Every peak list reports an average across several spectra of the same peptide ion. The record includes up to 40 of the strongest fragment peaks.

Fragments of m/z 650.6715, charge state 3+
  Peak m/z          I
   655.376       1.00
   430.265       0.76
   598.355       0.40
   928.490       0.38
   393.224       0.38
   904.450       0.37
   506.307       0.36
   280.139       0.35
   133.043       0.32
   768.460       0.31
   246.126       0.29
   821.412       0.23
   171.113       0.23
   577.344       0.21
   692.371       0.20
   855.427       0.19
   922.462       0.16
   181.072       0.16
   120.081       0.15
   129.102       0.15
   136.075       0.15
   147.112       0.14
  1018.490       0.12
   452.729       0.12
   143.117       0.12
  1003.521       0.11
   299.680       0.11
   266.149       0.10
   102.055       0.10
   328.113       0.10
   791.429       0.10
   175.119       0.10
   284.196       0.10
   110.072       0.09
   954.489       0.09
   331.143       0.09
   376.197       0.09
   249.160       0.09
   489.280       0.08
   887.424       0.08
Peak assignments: E immonium = 102.055, H immonium = 110.072, y1-H2O = 129.102, C(cam) immonium = 133.043, y1 = 147.112, int. PAP = 266.149, y6^2 = 299.680, int. C(cam)IG = 331.143, y4 = 430.265, y6 = 598.355, y7 = 655.376, y8 = 768.460, y9 = 928.490
Peptide: HVLLAD(co2)ETVC(cam)IGPAPSVK
How sure: very likely
PTMs: carboxylation on D6 and carbamidomethylation on C10
Chemical formula: C85H140N22O28S
Monoisotopic mass: 1948.9928 Da
Explained intensity: 46%
Backbone bonds with an ion: 6 of 17
Source protein: Biotin carboxylase (accC, P24182)
Taxon: Escherichia coli

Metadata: The biological material was derived from Escherichia coli. Fragmentation = HCD.